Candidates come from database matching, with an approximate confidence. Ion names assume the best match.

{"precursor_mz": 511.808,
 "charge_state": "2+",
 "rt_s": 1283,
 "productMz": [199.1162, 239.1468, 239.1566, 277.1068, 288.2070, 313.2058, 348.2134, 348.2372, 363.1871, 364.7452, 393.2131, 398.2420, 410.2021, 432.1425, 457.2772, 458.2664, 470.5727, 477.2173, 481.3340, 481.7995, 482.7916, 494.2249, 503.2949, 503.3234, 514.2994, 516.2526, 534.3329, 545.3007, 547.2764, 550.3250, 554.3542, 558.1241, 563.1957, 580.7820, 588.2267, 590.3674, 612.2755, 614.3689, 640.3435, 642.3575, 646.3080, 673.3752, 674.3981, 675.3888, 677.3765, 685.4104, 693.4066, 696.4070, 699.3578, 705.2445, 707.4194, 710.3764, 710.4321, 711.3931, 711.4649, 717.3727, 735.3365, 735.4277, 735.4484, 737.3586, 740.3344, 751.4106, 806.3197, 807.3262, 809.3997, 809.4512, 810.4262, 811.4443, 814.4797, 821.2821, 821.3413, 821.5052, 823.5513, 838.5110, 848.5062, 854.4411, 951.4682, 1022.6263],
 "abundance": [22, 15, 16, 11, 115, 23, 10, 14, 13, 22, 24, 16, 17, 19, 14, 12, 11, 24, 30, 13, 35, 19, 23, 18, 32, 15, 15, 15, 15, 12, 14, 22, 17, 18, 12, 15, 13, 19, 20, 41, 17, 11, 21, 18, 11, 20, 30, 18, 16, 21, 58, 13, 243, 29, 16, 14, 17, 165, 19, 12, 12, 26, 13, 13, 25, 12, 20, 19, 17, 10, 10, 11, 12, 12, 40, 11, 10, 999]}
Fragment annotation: 288.2070: y2 +IR; 514.2994: y4 +PE; 710.4321: y6 +PV; 313.2058: b2 +(cam)-VR; 735.4277: b6; 848.5062: b7 +I; 693.4066: y6-NH3; 503.2949: precursor-NH3++; 1022.6263: precursor
Possible identities: {"(cam)-VRPVPEIR": "25%"}

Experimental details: Sampled organism(s): Arabidopsis thaliana. The study seeks proteins that interact with the kinase BSK1 in Arabidopsis. Recorded for this sample: material: seedlings; time: 10 days; extract: anti-GFP immunoprecipitation. Proteolysis: trypsin. MS/MS on timsTOF Pro, fragmentation by CID.